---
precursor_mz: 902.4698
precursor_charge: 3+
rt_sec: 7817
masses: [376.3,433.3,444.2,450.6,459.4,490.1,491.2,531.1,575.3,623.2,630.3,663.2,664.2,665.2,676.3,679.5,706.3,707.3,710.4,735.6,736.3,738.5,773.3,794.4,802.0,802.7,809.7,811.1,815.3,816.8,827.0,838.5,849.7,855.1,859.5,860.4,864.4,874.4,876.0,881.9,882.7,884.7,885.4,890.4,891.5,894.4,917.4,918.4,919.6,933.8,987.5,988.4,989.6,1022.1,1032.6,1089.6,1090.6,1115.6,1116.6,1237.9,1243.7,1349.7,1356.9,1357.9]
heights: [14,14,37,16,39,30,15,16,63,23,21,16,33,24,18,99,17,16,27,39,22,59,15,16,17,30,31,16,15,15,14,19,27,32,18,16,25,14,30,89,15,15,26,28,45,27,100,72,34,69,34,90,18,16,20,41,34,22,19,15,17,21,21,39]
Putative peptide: [+229.1629]-TEGM[+15.9949]PLLQQILM[+15.9949]GDPNTDGGK[+229.1629]
Match confidence: very high
Lower-ranked matches: none
Backbone bonds with an ion: 13 of 20
From protein: E3 ubiquitin-protein ligase HERC2 (PAPYR_6903, A0ABQ8UH86)
Residues: 886-906
Residues the ladder does not order: T1-M4, P5-L6, P15-N16, T17-D18
Peak identities:
y1: 376.3
y2: 433.3
y7(2+): 459.4
y3: 490.1
b4: 664.2
y5: 706.3
b11(2+): 735.6
b6: 874.4
y7: 917.4
y7 M+1: 918.4
b7: 987.5
y8: 1032.6
y9: 1089.6
y9 M+1: 1090.6
b8: 1115.6
b8 M+1: 1116.6
b9: 1243.7

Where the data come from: The analysed material came from Paratrimastix pyriformis. Proteins were cut into peptides with trypsin. MS/MS on Orbitrap Fusion, fragmentation by CID. MS2 resolution: low (0.5 m/z tolerance).